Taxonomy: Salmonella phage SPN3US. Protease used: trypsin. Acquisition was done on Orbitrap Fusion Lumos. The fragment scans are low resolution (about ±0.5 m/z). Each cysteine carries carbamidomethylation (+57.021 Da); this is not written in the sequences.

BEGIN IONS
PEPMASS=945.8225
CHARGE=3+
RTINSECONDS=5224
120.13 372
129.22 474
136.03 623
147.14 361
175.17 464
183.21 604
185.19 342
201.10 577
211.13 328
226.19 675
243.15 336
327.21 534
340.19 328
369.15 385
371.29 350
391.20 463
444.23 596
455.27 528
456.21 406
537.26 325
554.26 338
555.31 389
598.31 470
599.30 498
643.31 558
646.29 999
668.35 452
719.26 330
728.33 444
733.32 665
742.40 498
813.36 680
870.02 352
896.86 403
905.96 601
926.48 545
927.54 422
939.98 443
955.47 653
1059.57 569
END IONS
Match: GSMDAHEVNALREEVTAVLAVAKPGDR, probability 0.90
Modifications: none
Molecular formula: C119H199N37O41S
Mass error: +3.9 ppm
Bonds covered: 10 of 26
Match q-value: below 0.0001
Measured neutral mass: 2834.446 Da
Order not shown by the fragments: G1-D4, A5-H6, V8-A17, A22-K23, P24-D26
Ion assignments: y1 at 175.17, y4 at 444.23, y6 at 643.31, y7 at 742.40, y8 at 813.36, y9 at 926.48, b4 at 391.20, b6 at 599.30, b7 at 728.33, b17^2+ at 905.96, b18^2+ at 955.47, precursor-H2O^3+ at 939.98